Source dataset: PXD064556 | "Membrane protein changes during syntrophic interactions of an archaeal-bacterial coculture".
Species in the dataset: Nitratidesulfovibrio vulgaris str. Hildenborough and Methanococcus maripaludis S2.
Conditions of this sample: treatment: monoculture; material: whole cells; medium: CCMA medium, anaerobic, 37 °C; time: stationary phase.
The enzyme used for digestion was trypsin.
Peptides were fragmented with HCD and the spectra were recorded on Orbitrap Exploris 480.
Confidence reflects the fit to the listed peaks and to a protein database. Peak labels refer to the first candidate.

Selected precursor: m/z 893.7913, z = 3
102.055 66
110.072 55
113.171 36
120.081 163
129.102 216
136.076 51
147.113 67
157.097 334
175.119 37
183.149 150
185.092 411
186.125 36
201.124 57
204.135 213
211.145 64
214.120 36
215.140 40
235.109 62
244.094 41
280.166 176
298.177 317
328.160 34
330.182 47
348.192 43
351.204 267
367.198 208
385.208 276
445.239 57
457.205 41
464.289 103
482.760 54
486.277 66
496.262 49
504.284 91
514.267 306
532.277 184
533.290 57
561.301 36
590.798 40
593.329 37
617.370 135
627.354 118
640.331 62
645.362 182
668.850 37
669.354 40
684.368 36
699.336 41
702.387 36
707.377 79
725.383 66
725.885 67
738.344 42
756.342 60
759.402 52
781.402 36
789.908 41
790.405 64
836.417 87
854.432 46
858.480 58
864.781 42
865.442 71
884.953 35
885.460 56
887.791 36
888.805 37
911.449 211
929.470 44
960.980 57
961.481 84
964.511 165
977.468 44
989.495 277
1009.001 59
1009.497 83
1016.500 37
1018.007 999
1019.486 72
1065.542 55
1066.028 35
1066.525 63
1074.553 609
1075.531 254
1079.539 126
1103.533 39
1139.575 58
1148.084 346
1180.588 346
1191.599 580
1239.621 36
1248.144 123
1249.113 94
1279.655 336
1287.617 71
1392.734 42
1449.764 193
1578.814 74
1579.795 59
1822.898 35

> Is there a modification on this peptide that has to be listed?
No, none.

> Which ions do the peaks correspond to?
m/z 147.113: y1
m/z 204.135: y2
m/z 351.204: y3
m/z 464.289: y4
m/z 593.329: y5
m/z 707.377: y6
m/z 836.417: y7
m/z 964.511: y8
m/z 482.760: y8++
m/z 1079.539: y9
m/z 1180.588: y10
m/z 590.798: y10++
m/z 1279.655: y11
m/z 640.331: y11++
m/z 1392.734: y12
m/z 1449.764: y13
m/z 725.383: y13++
m/z 1578.814: y14
m/z 789.908: y14++
m/z 854.432: y15++
m/z 911.449: y16++
m/z 960.980: y17++
m/z 989.495: y18++
m/z 1018.007: y19++
m/z 1074.553: y20++
m/z 1148.084: y21++
m/z 1191.599: y22++
m/z 1248.144: y23++
m/z 864.781: y24+++
m/z 185.092: b2
m/z 298.177: b3
m/z 385.208: b4
m/z 532.277: b5
m/z 645.362: b6
m/z 702.387: b7
m/z 759.402: b8
m/z 858.480: b9
m/z 1287.617: b13
m/z 129.102: y1-H2O
m/z 186.125: y2-H2O
m/z 1009.001: y19-H2O++
m/z 1009.497: y19-NH3++
m/z 1065.542: y20-H2O++
m/z 1066.028: y20-NH3++
m/z 1139.575: y21-NH3++
m/z 1239.621: y23-NH3++
m/z 280.166: b3-H2O
m/z 367.198: b4-H2O
m/z 514.267: b5-H2O
m/z 627.354: b6-H2O
m/z 684.368: b7-H2O
m/z 157.097: a2
m/z 504.284: a5
m/z 617.370: a6
m/z 887.791: prec-H2O+++
m/z 183.149: int(PI-CO)
m/z 201.124: int(IS)
m/z 211.145: int(PI)
m/z 214.120: int(VN)
m/z 235.109: int(SF)
m/z 244.094: int(NE)
m/z 328.160: int(GGVN)
m/z 330.182: int(ISF-H2O)
m/z 348.192: int(ISF)
m/z 102.055: Imm-E
m/z 120.081: Imm-F
m/z 725.885: y13++ isotope
m/z 790.405: y14++ isotope
m/z 961.481: y17++ isotope
m/z 1066.525: y20-NH3++ isotope

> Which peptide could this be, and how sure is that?
SPISFLGGVNEEGIVTDKENELFGK
Chance of being right: 99%